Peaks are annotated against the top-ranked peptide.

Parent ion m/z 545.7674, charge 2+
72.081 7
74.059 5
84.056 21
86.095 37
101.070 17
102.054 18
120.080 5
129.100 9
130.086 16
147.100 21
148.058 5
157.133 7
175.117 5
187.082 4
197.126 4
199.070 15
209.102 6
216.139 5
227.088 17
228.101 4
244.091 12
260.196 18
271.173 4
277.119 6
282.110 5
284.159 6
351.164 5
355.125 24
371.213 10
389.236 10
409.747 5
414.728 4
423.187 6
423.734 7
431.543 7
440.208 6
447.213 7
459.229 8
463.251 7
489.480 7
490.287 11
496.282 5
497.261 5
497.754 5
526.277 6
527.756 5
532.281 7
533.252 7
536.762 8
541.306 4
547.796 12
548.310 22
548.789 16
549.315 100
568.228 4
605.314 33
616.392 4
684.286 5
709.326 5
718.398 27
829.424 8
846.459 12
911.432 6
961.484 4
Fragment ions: 260.20 (y2), 389.24 (y3), 490.29 (y4), 605.31 (y5), 718.40 (y6), 846.46 (y7), 423.73 (y7²⁺), 961.48 (y8), 130.09 (y1-NH3), 829.42 (y7-NH3), 414.73 (y7-H2O²⁺), 355.13 (b3-H2O), 684.29 (b6-H2O), 102.05 (a1), 536.76 (parent-H2O²⁺), 74.06 (immonium T), 86.10 (immonium L/I), 101.07 (immonium Q)
Suggested sequence: EDQLDTELK (99%)
Modifications: none
Calculated monoisotopic mass: 1089.5190 Da
Intensity explained: 37%
Cleavages seen: 7 of 8
Observed mass: 1089.520 Da
Order taken from the database: L8-K9

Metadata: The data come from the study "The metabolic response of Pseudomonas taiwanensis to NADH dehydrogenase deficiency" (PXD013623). The sample was taken from Pseudomonas taiwanensis. The proteins were cleaved with trypsin. MS instrument: 6550 iFunnel Q-TOF LC/MS.